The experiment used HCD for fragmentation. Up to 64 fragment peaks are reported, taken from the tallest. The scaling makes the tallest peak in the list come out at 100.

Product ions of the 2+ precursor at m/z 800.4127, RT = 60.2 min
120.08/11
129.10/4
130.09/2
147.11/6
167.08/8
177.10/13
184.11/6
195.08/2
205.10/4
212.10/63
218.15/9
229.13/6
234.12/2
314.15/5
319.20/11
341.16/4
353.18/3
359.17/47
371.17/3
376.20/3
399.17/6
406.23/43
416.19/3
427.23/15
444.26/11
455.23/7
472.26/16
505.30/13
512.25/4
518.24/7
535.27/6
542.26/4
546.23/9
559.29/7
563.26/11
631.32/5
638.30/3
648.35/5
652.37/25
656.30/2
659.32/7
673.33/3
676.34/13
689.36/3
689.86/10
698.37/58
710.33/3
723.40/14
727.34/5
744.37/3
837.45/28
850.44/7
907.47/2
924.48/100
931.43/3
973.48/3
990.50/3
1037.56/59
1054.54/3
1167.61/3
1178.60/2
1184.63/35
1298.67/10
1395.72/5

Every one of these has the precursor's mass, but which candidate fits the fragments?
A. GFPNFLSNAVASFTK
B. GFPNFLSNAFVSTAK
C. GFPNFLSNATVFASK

GFPNFLSNAFVSTAK, labeled B. Matched b and y fragment ions: 14 for A, 18 for B and 14 for C.

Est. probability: 99%
Ions assigned:
147.11 → y1
218.15 → y2
319.20 → y3
406.23 → y4
505.30 → y5
652.37 → y6
723.40 → y7
837.45 → y8
924.48 → y9
1037.56 → y10
1184.63 → y11
1298.67 → y12
1395.72 → y13
698.37 → y13++
205.10 → b2
416.19 → b4
563.26 → b5
676.34 → b6
129.10 → y1-H2O
130.09 → y1-NH3
1167.61 → y11-NH3
689.36 → y13-H2O++
689.86 → y13-NH3++
399.17 → b4-NH3
546.23 → b5-NH3
659.32 → b6-NH3
931.43 → b9-NH3
177.10 → a2
535.27 → a5
648.35 → a6
184.11 → int. PN-CO
212.10 → int. PN
359.17 → int. FPN
472.26 → int. PNFL
559.29 → int. PNFLS
673.33 → int. PNFLSN
120.08 → imm F